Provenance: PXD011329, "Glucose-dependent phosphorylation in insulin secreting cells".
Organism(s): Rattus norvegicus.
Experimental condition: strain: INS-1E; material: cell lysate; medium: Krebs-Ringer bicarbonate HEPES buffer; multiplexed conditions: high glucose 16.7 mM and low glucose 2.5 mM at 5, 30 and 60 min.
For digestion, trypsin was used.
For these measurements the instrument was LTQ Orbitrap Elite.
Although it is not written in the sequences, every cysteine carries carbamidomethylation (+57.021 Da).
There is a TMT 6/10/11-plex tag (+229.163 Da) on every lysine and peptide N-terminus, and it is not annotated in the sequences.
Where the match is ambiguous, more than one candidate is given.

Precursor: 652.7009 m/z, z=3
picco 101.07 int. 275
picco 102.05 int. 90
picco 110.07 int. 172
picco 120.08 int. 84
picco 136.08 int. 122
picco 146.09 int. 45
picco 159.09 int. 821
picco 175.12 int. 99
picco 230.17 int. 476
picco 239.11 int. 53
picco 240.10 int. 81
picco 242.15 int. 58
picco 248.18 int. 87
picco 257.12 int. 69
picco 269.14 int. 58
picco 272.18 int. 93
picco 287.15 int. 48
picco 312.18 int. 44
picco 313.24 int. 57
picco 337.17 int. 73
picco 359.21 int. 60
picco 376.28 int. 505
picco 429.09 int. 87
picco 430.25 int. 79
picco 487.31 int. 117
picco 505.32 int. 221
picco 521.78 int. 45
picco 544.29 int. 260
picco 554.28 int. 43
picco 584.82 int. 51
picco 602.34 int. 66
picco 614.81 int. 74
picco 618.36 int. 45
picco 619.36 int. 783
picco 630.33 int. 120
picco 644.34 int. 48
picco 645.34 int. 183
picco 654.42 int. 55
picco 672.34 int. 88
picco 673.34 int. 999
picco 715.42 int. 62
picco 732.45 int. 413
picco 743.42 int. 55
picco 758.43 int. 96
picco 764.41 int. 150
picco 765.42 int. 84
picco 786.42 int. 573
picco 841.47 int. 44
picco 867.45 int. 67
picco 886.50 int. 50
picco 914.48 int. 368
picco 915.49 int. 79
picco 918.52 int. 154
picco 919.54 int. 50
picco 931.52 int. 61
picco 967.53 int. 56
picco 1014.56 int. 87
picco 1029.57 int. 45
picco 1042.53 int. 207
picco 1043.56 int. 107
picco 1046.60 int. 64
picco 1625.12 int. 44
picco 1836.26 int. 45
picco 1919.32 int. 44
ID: GVTYNIIVEALHNQR
Probability correct: 0.90
Mods: only the fixed ones
Calculated mass: 1955.0791 Da
Error: +0.9 ppm
Explained intensity: 18%
Backbone bonds with an ion: 5 of 14
Measured neutral mass: 1955.081 Da
Fragment matches:
picco 101.07 int. 275 = imm. Q
picco 102.05 int. 90 = imm. E
picco 110.07 int. 172 = imm. H
picco 120.08 int. 84 = n/a
picco 136.08 int. 122 = imm. Y
picco 146.09 int. 45 = n/a
picco 159.09 int. 821 = n/a
picco 175.12 int. 99 = y1
picco 230.17 int. 476 = intact tag
picco 239.11 int. 53 = n/a
picco 240.10 int. 81 = n/a
picco 242.15 int. 58 = n/a
picco 248.18 int. 87 = n/a
picco 257.12 int. 69 = n/a
picco 269.14 int. 58 = n/a
picco 272.18 int. 93 = n/a
picco 287.15 int. 48 = n/a
picco 312.18 int. 44 = n/a
picco 313.24 int. 57 = n/a
picco 337.17 int. 73 = n/a
picco 359.21 int. 60 = n/a
picco 376.28 int. 505 = n/a
picco 429.09 int. 87 = n/a
picco 430.25 int. 79 = n/a
picco 487.31 int. 117 = b3
picco 505.32 int. 221 = n/a
picco 521.78 int. 45 = n/a
picco 544.29 int. 260 = n/a
picco 554.28 int. 43 = y4
picco 584.82 int. 51 = n/a
picco 602.34 int. 66 = n/a
picco 614.81 int. 74 = n/a
picco 618.36 int. 45 = n/a
picco 619.36 int. 783 = n/a
picco 630.33 int. 120 = n/a
picco 644.34 int. 48 = n/a
picco 645.34 int. 183 = y11-NH3++
picco 654.42 int. 55 = n/a
picco 672.34 int. 88 = n/a
picco 673.34 int. 999 = n/a
picco 715.42 int. 62 = n/a
picco 732.45 int. 413 = n/a
picco 743.42 int. 55 = n/a
picco 758.43 int. 96 = n/a
picco 764.41 int. 150 = b5
picco 765.42 int. 84 = n/a
picco 786.42 int. 573 = n/a
picco 841.47 int. 44 = n/a
picco 867.45 int. 67 = y7
picco 886.50 int. 50 = n/a
picco 914.48 int. 368 = n/a
picco 915.49 int. 79 = n/a
picco 918.52 int. 154 = n/a
picco 919.54 int. 50 = n/a
picco 931.52 int. 61 = n/a
picco 967.53 int. 56 = n/a
picco 1014.56 int. 87 = n/a
picco 1029.57 int. 45 = n/a
picco 1042.53 int. 207 = n/a
picco 1043.56 int. 107 = n/a
picco 1046.60 int. 64 = n/a
picco 1625.12 int. 44 = n/a
picco 1836.26 int. 45 = n/a
picco 1919.32 int. 44 = n/a